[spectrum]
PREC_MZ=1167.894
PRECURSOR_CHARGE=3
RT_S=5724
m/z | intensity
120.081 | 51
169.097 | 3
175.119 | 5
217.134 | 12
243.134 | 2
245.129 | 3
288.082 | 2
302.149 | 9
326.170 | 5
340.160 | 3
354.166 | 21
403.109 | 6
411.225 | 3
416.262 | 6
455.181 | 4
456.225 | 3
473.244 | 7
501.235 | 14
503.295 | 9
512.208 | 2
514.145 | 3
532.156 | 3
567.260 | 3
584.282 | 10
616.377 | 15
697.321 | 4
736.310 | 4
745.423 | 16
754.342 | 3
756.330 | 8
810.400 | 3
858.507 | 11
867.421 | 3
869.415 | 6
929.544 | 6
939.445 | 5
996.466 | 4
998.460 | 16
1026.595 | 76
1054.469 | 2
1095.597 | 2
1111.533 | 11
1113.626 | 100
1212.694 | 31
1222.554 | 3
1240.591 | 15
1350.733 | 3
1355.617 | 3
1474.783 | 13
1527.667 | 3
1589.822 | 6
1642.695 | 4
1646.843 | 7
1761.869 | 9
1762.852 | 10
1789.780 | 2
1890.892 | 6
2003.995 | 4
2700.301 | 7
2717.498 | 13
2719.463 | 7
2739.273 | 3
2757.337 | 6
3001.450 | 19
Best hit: (pyro)-QELFPFGPGQGDLELEDGDDFVSPALELSGALR
Certainty: 0.99
Runners-up: none found
Elemental formula: C157H233N37O54
Calculated monoisotopic mass: 3500.6624 Da
Matched intensity: 76%
Bond coverage: 19 of 32
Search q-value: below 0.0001
From protein: Nidogen-1 (NID1, P14543)
Position in protein: 32-64
Organism: Homo sapiens
Order not fixed by the main ion series: Q1-L3, P5-F6, P8-E14, L15-E16, D20-F21, G30-L32
Ion assignments: immonium F 120.081 | int. PA 169.097 | y1 175.119 | int. FP-CO 217.134 | int. EL 243.134 | int. FP 245.129 | int. DGD 288.082 | int. PFG 302.149 | a3 326.170 | int. GPGQ 340.160 | b3 354.166 | int. DGDD 403.109 | int. PALE 411.225 | y4 416.262 | int. PFGPG 456.225 | a4 473.244 | b4 501.235 | y5 503.295 | int. PFGPGQ 584.282 | y6 616.377 | y7 745.423 | y8 858.507 | y9 929.544 | y10 1026.595 | y11 1113.626 | y12 1212.694 | y14 1474.783 | y15 1589.822 | y16 1646.843 | y17 1761.869 | y19 2003.995 | y26 2700.301 | b26-H2O 2739.273 | y27 2757.337 | y29 3001.450

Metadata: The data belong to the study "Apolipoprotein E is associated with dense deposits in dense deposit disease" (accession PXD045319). Taxon: Homo sapiens. FFPE kidney sections; glomeruli laser-microdissected, heat-extracted in Tris/zwittergent, reduced (TCEP), alkylated, trypsin/LysC digested; nanoLC C18 80-min gradient, DDA on Orbitrap Exploris 480 or Q Exactive HF. The sample: material: laser-microdissected glomeruli (FFPE kidney biopsy). The digestion used trypsin.